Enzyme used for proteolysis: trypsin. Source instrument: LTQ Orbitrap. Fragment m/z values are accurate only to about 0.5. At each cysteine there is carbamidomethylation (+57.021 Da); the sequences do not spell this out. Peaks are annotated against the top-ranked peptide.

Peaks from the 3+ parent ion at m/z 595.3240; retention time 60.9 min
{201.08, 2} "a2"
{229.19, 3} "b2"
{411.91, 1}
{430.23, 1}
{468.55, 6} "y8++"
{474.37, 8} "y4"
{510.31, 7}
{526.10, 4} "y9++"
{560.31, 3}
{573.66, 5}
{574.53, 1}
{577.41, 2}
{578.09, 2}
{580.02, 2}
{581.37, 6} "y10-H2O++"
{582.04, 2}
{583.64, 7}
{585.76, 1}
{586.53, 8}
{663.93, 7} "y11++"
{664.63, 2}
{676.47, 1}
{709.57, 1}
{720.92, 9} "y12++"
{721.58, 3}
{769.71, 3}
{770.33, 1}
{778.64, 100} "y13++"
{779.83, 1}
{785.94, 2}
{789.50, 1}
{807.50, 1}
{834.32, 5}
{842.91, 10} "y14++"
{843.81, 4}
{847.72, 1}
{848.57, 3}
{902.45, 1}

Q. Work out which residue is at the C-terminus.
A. Arginine, R.

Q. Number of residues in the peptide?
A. A total of 15 residues.

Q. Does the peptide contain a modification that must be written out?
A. Yes. To report: a heavy SILAC label on K11 and a heavy SILAC label on R15.

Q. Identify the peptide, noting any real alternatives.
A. VEDNFEDIITK(+6)PPVR(+6) (0.99)